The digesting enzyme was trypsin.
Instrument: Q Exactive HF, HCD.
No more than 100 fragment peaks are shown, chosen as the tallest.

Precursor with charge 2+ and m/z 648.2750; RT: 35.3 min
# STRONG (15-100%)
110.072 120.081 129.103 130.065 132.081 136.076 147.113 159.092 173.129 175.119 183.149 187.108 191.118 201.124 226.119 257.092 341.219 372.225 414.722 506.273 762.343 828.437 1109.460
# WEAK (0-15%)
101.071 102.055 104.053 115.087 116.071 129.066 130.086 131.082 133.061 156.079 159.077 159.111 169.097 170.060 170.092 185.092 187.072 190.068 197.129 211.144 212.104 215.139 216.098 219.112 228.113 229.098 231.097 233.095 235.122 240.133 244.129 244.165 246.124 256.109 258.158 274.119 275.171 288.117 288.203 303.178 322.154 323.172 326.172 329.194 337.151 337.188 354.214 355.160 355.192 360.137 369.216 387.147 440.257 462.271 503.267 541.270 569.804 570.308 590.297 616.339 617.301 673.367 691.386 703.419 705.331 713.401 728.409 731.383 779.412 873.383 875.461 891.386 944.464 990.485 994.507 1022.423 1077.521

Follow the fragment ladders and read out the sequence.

The neutral mass of the precursor (m/z 648.2750, 2+) is 1294.535 Da.

Starting from water plus a proton (19.018), the y series reads from the C-terminus:
y1 147.113: +128.095 = K
y2 275.171: +128.058 = Q
y3 372.225: +97.054 = P
y4 503.267: +131.042 = M
y5 590.297: +87.030 = S
y7 762.343: +172.046 = a gap that may be D + G (this step gives no order)
y8 891.386: +129.043 = E
y9 1022.423: +131.037 = M
y10 1109.460: +87.037 = S
Going from the last y ion to the whole peptide (MH+): 186.08 = W

Together the steps give WSME<172.046>SMPQK, with each open stretch written as its mass.

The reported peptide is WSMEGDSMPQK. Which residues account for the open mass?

172.046: GD, 172.048 by calculation
The whole peptide comes to 1294.532 Da, against 1294.535 measured.

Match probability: 99%
Labelled peaks:
mz,ion
101.071,Q immonium
102.055,E immonium
104.053,M immonium
129.103,y1-H2O
130.086,y1-NH3
147.113,y1
159.092,W immonium
246.124,a2
256.109,b2-H2O
274.119,b2
275.171,y2
354.214,y3-H2O
372.225,y3
387.147,b3-H2O
503.267,y4
590.297,y5
762.343,y7
873.383,y8-H2O
891.386,y8
1022.423,y9
1109.460,y10